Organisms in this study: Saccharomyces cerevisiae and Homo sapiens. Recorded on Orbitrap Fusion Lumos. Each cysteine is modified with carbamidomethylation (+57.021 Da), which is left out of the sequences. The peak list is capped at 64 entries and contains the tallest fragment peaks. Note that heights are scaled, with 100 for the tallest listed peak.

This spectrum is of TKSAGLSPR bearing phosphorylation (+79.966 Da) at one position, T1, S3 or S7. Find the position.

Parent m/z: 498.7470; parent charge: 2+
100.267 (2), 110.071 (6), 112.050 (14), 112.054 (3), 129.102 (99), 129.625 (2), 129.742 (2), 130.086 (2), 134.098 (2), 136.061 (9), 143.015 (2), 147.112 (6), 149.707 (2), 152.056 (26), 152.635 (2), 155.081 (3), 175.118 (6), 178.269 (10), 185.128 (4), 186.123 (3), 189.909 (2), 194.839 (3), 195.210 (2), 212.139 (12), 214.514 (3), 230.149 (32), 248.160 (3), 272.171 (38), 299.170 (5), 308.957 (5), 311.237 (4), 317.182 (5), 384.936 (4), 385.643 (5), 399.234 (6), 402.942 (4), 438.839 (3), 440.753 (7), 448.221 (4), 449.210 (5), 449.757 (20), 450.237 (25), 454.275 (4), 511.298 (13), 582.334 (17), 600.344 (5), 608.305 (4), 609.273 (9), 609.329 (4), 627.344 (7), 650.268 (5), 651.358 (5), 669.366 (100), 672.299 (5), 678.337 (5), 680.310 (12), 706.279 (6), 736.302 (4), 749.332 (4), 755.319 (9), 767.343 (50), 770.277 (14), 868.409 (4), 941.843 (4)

Site assignment: S7 (TKSAGLS(ph)PR). Ion(s) b3 at 317.182, y5 at 609.273 and y6 at 680.310: match for S7, no match for S3. With the modification on S7 there is a fit to b2 at 230.149, y6 at 680.310 and y7 at 767.343; with it on T1 there is not.

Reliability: near certain, 99%
Annotated peaks: 175.118 = y1; 272.171 = y2; 609.273 = y5; 680.310 = y6; 767.343 = y7; 448.221 = y8 2+; 230.149 = b2; 317.182 = b3; 454.275 = y4-H3PO4; 511.298 = y5-H3PO4; 582.334 = y6-H3PO4; 669.366 = y7-H3PO4; 749.332 = y7-H2O; 399.234 = y8-H3PO4 2+; 212.139 = b2-H2O; 299.170 = b3-H2O; 627.344 = b7-H3PO4; 449.757 = prec-H3PO4 2+